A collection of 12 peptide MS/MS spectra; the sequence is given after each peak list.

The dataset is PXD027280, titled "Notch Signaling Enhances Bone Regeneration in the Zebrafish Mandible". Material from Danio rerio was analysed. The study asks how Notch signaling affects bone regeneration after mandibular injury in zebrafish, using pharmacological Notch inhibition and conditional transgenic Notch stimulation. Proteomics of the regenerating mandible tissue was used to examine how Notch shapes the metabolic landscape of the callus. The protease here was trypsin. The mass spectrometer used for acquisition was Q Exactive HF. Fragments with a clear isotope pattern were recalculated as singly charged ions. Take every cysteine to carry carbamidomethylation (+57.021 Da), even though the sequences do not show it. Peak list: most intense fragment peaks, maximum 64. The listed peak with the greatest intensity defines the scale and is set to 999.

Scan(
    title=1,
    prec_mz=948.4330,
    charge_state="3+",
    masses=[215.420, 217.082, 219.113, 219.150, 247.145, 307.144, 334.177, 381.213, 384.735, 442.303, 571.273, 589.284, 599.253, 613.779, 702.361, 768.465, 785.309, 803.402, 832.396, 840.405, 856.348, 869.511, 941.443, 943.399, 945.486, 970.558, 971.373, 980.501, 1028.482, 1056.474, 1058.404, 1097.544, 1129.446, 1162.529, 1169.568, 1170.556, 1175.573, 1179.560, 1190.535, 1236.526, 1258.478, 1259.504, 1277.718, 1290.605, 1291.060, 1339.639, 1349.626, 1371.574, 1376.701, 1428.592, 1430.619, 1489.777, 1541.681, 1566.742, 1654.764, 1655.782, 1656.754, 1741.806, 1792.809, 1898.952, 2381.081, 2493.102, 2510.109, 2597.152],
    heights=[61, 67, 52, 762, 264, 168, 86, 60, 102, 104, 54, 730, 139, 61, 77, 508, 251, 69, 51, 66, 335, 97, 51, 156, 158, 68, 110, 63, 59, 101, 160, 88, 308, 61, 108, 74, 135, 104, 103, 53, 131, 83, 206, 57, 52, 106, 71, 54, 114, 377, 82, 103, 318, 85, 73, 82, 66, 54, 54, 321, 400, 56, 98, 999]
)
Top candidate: FVSEGCSATLHILGLEASDAGEYECK (near certain, 99%)
Calculated mass: 2842.2790 Da
Explained intensity: 51%
Bond coverage: 16 of 25
Source protein: Titin isoform X1 (ttn.2, A0AC58GHF7)
Location: 6663-6688
Measured neutral mass: 2842.277 Da
Order taken from the database: F1-V2, C6-H11, G21-E22, Y23-E24, C25-K26
Ion assignments: 2597.15 y24 | 219.15 a2 | 2381.08 y22 | 1428.59 y13 | 856.35 y7 | 1541.68 y14 | 1129.45 y10 | 247.15 b2 | 785.31 y6 | 307.14 y2 | 1058.40 y9 | 599.25 y4 | 1258.48 y11 | 971.37 y8 | 2510.11 y23 | 334.18 b3 | 1654.76 y15 | 217.08 internal SE | 1162.53 y21++ | 2493.10 y23-NH3 | 1371.57 y12

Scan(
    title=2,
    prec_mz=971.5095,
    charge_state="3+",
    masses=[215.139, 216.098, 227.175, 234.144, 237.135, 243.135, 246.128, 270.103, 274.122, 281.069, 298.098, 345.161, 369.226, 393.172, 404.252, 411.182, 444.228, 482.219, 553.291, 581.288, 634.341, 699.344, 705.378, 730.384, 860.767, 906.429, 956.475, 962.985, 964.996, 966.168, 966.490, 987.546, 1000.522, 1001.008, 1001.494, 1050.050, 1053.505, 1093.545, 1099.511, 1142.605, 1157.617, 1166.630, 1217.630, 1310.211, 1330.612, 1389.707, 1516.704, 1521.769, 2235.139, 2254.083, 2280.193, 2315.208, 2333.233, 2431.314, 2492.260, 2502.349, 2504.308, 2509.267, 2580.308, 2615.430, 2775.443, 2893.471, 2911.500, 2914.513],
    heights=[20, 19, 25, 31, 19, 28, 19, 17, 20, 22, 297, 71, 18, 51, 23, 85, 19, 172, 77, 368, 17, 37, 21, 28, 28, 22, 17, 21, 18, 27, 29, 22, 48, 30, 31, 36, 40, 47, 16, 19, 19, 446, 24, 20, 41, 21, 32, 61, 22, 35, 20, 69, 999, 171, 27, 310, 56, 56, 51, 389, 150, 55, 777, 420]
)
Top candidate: HCIAVPTCPAELLRPIHEIATEAVSK (very likely, 90%)
Calculated mass: 2911.5048 Da
Explained intensity: 49%
Bond coverage: 11 of 25
Source protein: Vitellogenin 4 precursor (vtg4, A0A8M1NAN4)
Location: 446-471
Measured neutral mass: 2911.507 Da
Order taken from the database: P6-C8, P9-I19, T21-E22, S25-K26
Ion assignments: 1166.63 y21++ | 2615.43 y24 | 581.29 b5 | 2502.35 y23 | 298.10 b2 | 482.22 b4 | 2431.31 y22 | 2775.44 y25 | 411.18 b3 | 553.29 a5 | 345.16 internal CIA | 2315.21 y21-NH3 | 2509.27 b22 | 393.17 b3-H2O | 2580.31 b23 | 234.14 y2 | 243.14 internal EL | 2492.26 b22-NH3 | 227.18 internal LL | 404.25 y4 | 987.55 y18++ | 705.38 y7 | 215.14 internal EL-CO | 274.12 internal CI | 444.23 internal CIAV | 1157.62 y21-H2O++ | 246.13 internal CI-CO | 270.10 a2 | 634.34 y6

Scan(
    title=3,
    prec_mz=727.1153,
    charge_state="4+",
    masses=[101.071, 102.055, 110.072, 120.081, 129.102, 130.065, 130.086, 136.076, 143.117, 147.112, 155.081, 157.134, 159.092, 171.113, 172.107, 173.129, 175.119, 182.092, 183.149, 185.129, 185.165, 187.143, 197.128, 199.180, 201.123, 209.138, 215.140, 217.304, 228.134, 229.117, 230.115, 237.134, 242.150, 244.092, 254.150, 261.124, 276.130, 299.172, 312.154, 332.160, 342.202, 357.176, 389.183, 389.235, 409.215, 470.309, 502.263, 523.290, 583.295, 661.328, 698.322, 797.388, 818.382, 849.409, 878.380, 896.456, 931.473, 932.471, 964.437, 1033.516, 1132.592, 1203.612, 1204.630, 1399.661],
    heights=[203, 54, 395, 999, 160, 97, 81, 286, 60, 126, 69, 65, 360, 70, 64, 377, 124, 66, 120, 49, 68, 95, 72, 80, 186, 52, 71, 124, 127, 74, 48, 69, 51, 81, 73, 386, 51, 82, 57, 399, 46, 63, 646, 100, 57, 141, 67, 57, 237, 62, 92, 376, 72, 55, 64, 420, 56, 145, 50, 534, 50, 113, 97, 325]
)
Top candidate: QAVQLPHGEDLNDWVAVHVVDFFNR (very likely, 90%)
Calculated mass: 2904.4307 Da
Explained intensity: 53%
Bond coverage: 9 of 24
Source protein: MOB kinase activator 3A (mob3a, Q7ZW91)
Location: 46-70
Measured neutral mass: 2904.432 Da
Order taken from the database: Q1-V3, Q4-V15, F22-N24
Ion assignments: 120.08 Imm-F | 1033.52 y8 | 896.46 y7 | 110.07 Imm-H | 797.39 y6 | 159.09 Imm-W | 1399.66 b13-H2O | 583.30 y4 | 101.07 a1 | 201.12 internal DL-CO | 228.13 internal VQ | 175.12 y1 | 1203.61 y10 | 698.32 y5 | 299.17 b3 | 229.12 internal DL | 171.11 internal AV | 237.13 internal VH | 182.09 b2-H2O | 172.11 a2 | 143.12 internal AV-CO | 523.29 b5-NH3 | 409.22 b4-H2O | 102.06 Imm-E | 209.14 internal VH-CO | 242.15 internal QL | 1132.59 y9

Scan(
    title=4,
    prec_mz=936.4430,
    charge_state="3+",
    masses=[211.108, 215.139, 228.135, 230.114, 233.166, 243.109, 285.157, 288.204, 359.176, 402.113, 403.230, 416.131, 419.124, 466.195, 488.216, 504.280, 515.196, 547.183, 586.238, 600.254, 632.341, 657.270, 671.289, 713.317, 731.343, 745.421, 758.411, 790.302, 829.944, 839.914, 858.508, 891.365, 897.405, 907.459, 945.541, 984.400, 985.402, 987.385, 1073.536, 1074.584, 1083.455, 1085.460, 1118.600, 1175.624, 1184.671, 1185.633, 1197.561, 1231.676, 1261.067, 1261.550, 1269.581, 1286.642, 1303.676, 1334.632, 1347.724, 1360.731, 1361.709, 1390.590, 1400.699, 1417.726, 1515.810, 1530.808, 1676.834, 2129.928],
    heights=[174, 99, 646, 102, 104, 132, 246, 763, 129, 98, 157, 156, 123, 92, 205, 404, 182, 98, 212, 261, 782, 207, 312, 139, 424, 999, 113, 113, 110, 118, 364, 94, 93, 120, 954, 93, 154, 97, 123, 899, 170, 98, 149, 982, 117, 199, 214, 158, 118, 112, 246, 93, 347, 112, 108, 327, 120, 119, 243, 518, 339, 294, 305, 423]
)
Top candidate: VQMESGVCEEQLNQTESLLQTDIR (near certain, 99%)
Calculated mass: 2806.3113 Da
Explained intensity: 62%
Bond coverage: 18 of 23
Source protein: Plectin isoform X1 (plecb, A0A8M9PDC8)
Location: 1799-1822
Measured neutral mass: 2806.307 Da
Order taken from the database: V1-Q2, S5-V7, I23-R24
Ion assignments: 745.42 y6 | 1175.62 y10 | 945.54 y8 | 1074.58 y9 | 632.34 y5 | 288.20 y2 | 228.14 b2 | 1417.73 y12 | 731.34 b7 | 504.28 y4 | 858.51 y7 | 1303.68 y11 | 1530.81 y13 | 1400.70 y12-NH3 | 488.22 b4 | 211.11 b2-NH3 | 403.23 y3 | 713.32 b7-H2O | 243.11 internal NQ | 359.18 b3 | 419.12 internal CEE | 1390.59 b12 | 829.94 y14++ | 230.11 internal QT | 547.18 internal CEEQ | 891.37 b8 | 1286.64 y11-NH3

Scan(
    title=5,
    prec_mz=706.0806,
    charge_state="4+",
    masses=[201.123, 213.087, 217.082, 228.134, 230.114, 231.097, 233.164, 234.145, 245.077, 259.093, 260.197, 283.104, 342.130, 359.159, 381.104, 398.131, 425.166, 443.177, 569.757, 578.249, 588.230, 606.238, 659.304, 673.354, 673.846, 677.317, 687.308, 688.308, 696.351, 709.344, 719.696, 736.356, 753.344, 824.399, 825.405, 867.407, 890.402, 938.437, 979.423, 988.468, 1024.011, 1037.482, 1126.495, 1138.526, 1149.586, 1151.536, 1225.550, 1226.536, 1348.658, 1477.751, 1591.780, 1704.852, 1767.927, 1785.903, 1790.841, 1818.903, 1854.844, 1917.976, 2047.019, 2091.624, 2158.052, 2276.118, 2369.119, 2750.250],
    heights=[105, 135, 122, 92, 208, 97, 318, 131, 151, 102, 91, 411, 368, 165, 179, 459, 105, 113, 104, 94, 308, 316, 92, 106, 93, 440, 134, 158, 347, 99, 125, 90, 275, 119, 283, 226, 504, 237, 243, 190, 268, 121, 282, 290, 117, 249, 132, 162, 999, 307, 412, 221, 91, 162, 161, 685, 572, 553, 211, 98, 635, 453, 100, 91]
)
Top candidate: EGNDETQEVNLDKPITFHDEQFSK isolated at M+1 (very likely, 90%)
Calculated mass: 2819.2886 Da
Explained intensity: 50%
Bond coverage: 12 of 23
Measured neutral mass: 2820.293 Da (M+1 peak)
Order taken from the database: E1-E5, T6-Q7, D12-K13, P14-I15, D19-F22, S23-K24
Ion assignments: 1348.66 y11 | 1818.90 y15 | 2158.05 y18-NH3 | 1917.98 y16 | 890.40 y7 | 398.13 b4-H2O | 2276.12 y19 | 1591.78 y13 | 283.10 b3-H2O | 1138.53 y9 | 753.34 y6 | 1024.01 y17++ | 1704.85 y14 | 2047.02 y17 | 230.11 internal TQ | 359.16 internal ETQ | 245.08 internal DE | 213.09 internal ET-H2O | 234.15 y2 | 217.08 internal DE-CO | 1037.48 y8 | 569.76 y9++ | 231.10 internal ET | 228.13 internal NL

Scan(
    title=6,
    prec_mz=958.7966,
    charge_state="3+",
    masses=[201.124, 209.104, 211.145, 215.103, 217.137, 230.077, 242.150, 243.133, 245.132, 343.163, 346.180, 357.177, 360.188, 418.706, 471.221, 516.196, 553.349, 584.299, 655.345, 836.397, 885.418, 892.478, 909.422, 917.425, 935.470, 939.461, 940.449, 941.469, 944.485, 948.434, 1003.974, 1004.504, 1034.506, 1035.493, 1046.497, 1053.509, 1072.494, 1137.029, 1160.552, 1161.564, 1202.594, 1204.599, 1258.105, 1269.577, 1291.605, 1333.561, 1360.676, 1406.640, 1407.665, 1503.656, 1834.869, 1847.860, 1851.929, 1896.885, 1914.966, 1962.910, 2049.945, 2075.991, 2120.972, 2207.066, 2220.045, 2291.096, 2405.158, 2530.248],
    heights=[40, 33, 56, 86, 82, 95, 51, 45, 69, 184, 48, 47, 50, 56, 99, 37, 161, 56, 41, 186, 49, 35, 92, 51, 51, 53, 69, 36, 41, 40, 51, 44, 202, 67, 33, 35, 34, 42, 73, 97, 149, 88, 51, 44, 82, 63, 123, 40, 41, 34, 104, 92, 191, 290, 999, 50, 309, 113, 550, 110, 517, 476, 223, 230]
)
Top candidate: NDLQLAVASEAENLSDAEERCEGLIK (near certain, 99%)
Calculated mass: 2873.3713 Da
Explained intensity: 39%
Bond coverage: 13 of 25
Measured neutral mass: 2873.368 Da
Order taken from the database: N1-D2, A11-L14, S15-D16, A17-E18, E19-R20, C21-K26
Ion assignments: 2120.97 y19 | 2220.05 y20 | 2291.10 y21 | 2049.95 y18 | 343.16 b3 | 1202.59 y22++ | 471.22 b4 | 230.08 b2 | 1204.60 y10 | 584.30 b5 | 1258.11 y23-NH3++ | 242.15 internal AVA | 917.43 y16++ | 360.19 y6++ | 1962.91 y17 | 357.18 internal DLQ | 1004.50 y8 | 1137.03 y21-H2O++ | 655.35 b6 | 1406.64 y12

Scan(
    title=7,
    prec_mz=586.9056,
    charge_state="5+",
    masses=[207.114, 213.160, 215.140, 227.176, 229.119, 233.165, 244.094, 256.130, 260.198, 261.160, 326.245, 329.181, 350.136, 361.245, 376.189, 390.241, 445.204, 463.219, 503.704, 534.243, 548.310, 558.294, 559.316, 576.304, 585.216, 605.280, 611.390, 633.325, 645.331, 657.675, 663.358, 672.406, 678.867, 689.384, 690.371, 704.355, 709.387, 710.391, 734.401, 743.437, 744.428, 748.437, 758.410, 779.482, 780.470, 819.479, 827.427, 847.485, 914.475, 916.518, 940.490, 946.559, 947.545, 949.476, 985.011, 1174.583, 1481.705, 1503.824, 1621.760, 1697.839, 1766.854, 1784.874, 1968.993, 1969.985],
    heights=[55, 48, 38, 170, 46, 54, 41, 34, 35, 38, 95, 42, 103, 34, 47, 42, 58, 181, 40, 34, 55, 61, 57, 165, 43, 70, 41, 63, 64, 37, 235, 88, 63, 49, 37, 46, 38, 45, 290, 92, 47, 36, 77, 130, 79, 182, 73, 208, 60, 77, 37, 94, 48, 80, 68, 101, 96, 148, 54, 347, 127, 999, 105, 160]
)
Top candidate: ISFDLLSSVALSGTNHEHDQPAHLTLK (very likely, 90%)
Calculated mass: 2929.4934 Da
Explained intensity: 55%
Bond coverage: 11 of 26
Source protein: Electron transfer flavoprotein-ubiquinone oxidoreductase (etfdh, Q66I16)
Location: 514-540
Measured neutral mass: 2929.492 Da
Order taken from the database: I1-D4, S7-V9, G13-Q20, P21-A22, H23-L24, L26-K27
Ion assignments: 1784.87 y16 | 1697.84 y15 | 463.22 b4 | 227.18 internal LL | 576.30 b5 | 1969.99 y18 M+1 | 779.48 y7 | 1766.85 y16-H2O | 1968.99 y18 | 350.14 internal SFD | 949.48 y17++ | 758.41 b7-H2O | 985.01 y18++ | 633.33 y17+++ | 558.29 b5-H2O | 445.20 b4-H2O | 548.31 a5 | 689.38 b6 | 376.19 internal FDL | 229.12 internal DL | 704.36 y12-H2O++ | 329.18 internal ALSG | 390.24 y7++ | 611.39 y5 | 244.09 internal DQ | 215.14 internal LT | 940.49 y17-H2O++ | 260.20 y2 | 361.25 y3

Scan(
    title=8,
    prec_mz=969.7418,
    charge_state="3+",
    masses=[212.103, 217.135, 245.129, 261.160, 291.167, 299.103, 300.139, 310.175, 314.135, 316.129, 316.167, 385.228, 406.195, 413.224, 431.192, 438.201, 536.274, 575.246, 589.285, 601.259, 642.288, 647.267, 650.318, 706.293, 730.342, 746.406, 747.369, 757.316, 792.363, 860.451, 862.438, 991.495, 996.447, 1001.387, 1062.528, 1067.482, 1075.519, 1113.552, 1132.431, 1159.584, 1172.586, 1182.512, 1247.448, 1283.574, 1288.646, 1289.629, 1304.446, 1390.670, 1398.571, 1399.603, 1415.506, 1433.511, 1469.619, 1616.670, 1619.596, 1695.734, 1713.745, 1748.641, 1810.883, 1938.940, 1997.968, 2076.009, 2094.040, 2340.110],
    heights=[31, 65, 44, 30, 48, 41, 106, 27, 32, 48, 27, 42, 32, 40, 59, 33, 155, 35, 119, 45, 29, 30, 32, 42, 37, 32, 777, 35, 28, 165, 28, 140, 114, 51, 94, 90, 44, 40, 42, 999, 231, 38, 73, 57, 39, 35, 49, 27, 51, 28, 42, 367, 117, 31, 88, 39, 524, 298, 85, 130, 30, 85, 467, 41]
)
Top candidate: KPDDWDEDMDGEWEPAMIPNPEYK (near certain, 99%)
Calculated mass: 2906.2051 Da
Explained intensity: 55%
Bond coverage: 15 of 23
Source protein: Calreticulin (calr3a, Q6PE26)
Location: 249-272
Measured neutral mass: 2906.204 Da
Order taken from the database: K1-W5, E7-D8, G11-E12, P21-E22, Y23-K24
Ion assignments: 1159.58 y10 | 747.37 y6 | 1433.51 b12 | 1748.64 b14 | 860.45 y7 | 536.27 y4 | 991.50 y8 | 300.14 internal PAM | 1062.53 y9 | 1619.60 b13 | 1247.45 b10 | 1001.39 b8 | 316.13 internal EW | 601.26 internal PNPEY | 1132.43 b9 | 1415.51 b12-H2O | 413.22 internal PAMI | 730.34 y6-NH3 | 757.32 b6 | 438.20 b4-H2O | 650.32 y5 | 212.10 internal PN | 642.29 b5 | 310.18 y2

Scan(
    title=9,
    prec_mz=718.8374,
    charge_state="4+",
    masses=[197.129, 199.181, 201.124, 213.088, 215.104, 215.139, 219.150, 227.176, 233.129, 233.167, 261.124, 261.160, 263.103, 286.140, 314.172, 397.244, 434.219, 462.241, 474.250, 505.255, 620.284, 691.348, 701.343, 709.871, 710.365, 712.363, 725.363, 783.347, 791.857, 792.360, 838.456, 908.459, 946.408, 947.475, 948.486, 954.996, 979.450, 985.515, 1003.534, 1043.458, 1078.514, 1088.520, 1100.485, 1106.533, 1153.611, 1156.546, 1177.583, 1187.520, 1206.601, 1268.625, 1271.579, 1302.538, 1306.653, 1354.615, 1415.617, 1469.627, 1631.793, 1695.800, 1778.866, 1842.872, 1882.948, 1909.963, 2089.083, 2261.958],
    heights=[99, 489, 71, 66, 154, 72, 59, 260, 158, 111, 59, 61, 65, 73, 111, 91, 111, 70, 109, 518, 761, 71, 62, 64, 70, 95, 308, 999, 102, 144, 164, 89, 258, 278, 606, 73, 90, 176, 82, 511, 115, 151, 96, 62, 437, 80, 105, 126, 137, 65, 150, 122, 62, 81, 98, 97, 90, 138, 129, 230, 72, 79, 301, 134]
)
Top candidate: IITSPVFTDCHSLVDSGPYYDACVR (very likely, 90%)
Calculated mass: 2871.3208 Da
Explained intensity: 48%
Bond coverage: 11 of 24
Source protein: Mucin 5.1, oligomeric mucus/gel-forming (muc5.1, X1WBL9)
Location: 1070-1094
Measured neutral mass: 2871.320 Da
Order taken from the database: T3-V6, F7-V14, C23-R25
Ion assignments: 783.35 y6 | 620.28 y5 | 505.26 y4 | 1043.46 y8 | 199.18 a2 | 227.18 b2 | 946.41 y7 | 233.13 internal PY-CO | 215.10 internal VD | 792.36 y14-H2O++ | 2261.96 y19 | 1187.52 y10 | 1302.54 y11 | 434.22 y3 | 197.13 internal PV | 1100.49 y9 | 397.24 b4-H2O | 286.14 internal TSP | 215.14 internal IT | 201.12 internal SL | 261.12 internal PY

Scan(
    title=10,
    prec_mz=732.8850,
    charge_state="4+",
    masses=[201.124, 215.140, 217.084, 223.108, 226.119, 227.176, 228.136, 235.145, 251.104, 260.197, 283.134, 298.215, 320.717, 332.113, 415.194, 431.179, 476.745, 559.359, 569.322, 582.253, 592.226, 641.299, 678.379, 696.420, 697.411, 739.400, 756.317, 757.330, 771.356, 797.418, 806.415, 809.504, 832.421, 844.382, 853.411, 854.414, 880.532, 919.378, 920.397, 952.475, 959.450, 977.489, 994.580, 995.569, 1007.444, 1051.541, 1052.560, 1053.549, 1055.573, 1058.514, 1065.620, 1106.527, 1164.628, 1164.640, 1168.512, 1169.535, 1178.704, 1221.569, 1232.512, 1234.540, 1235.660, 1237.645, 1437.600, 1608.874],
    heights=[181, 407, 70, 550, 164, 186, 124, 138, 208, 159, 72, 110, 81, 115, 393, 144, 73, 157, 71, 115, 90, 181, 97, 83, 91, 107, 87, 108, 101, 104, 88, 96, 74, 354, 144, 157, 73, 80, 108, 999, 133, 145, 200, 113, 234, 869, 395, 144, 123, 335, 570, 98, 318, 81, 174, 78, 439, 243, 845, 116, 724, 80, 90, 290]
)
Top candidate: TLSDIHEYVYVDTDVLANAIHWLIK (near certain, 99%)
Calculated mass: 2927.5069 Da
Explained intensity: 25%
Bond coverage: 13 of 24
Source protein: Complement C5 (c5, E7FCV2)
Location: 1100-1124
Measured neutral mass: 2927.511 Da
Order taken from the database: T1-L2, S3-Y8, D12-V15, W22-L23, I24-K25
Ion assignments: 1065.62 y9 | 1178.70 y10 | 215.14 b2 | 1058.51 b9 | 1608.87 y14 | 1221.57 b10 | 994.58 y8 | 260.20 y2 | 559.36 y4 | 431.18 internal VDTD | 959.45 b8 | 809.50 y6 | 696.42 y5 | 880.53 y7

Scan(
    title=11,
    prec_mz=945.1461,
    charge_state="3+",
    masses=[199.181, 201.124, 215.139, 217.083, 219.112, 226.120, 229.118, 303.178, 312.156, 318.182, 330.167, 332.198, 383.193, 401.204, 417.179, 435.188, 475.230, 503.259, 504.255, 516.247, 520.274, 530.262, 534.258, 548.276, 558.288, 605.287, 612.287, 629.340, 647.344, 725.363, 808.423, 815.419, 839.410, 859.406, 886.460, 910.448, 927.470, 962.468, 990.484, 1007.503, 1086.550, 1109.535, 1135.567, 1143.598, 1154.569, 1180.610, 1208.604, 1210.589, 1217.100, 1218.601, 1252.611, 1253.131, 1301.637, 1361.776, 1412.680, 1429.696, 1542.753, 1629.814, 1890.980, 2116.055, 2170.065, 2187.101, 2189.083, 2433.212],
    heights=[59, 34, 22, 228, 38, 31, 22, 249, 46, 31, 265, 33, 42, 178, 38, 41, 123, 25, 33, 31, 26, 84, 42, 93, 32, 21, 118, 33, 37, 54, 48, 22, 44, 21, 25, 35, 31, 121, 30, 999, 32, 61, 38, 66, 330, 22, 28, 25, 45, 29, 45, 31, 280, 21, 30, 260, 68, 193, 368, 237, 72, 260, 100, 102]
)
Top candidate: SEIAFVATGTNLSLQFFPANLHGDQR (near certain, 99%)
Calculated mass: 2832.4195 Da
Explained intensity: 76%
Bond coverage: 18 of 25
Source protein: Core-binding factor subunit beta (cbfb, A0A140LGT1)
Location: 53-78
Measured neutral mass: 2832.416 Da
Order taken from the database: S1-E2, T8-L12, S13-L14, Q25-R26
Ion assignments: 1007.50 y9 | 1154.57 y10 | 1301.64 y11 | 330.17 b3 | 2187.10 y20 | 1429.70 y12 | 303.18 y2 | 2116.06 y19 | 217.08 b2 | 1629.81 y14 | 401.20 b4 | 475.23 y4 | 612.29 y5 | 2433.21 y22 | 548.28 b5 | 530.26 b5-H2O | 2170.07 y20-NH3 | 1143.60 y21++ | 725.36 y6 | 312.16 b3-H2O | 839.41 y7 | 383.19 b4-H2O | 219.11 internal AF | 647.34 b6 | 910.45 y8 | 201.12 internal LS | 504.26 y9++ | 629.34 b6-H2O | 332.20 internal IAF | 318.18 internal AFV | 990.48 y9-NH3 | 1412.68 y12-NH3 | 1208.60 b23++ | 520.27 a5 | 815.42 y14++

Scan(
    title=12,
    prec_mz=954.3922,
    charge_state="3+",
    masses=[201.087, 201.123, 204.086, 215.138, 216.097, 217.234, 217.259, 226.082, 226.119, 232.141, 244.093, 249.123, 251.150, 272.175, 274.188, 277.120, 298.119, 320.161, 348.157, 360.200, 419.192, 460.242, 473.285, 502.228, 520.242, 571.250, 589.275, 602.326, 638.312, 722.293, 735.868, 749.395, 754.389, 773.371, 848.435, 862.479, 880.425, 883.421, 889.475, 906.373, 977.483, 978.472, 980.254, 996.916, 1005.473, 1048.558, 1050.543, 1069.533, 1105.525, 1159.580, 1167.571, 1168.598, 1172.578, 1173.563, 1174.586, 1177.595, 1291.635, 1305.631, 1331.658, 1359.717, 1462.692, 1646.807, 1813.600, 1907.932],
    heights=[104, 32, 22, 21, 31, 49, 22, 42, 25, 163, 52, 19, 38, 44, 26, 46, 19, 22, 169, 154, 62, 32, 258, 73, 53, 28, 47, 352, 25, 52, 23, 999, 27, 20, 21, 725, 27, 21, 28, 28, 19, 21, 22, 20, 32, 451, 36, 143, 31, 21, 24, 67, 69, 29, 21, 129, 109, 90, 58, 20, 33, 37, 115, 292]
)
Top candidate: AEFATSDDSDDDDDANEWLFELQGR (near certain, 99%)
Calculated mass: 2860.1584 Da
Explained intensity: 71%
Bond coverage: 14 of 24
Source protein: Hyaluronan-binding protein 2-like isoform X1 (LOC141377165, A0AC58H4H8)
Location: 71-95
Measured neutral mass: 2860.155 Da
Order taken from the database: A1-E2, S6-D7, D8-A15, G24-R25
Ion assignments: 749.40 y6 | 862.48 y7 | 1048.56 y8 | 602.33 y5 | 473.29 y4 | 348.16 b3 | 232.14 y2 | 360.20 y3 | 1177.60 y9 | 1813.60 b17 | 1291.64 y10 | 201.09 b2 | 502.23 b5-H2O | 419.19 b4 | 520.24 b5 | 244.09 internal NE | 722.29 b7 | 277.12 internal EF | 226.08 internal NE-H2O | 216.10 internal NE-CO | 320.16 a3 | 1159.58 y9-H2O | 249.12 internal EF-CO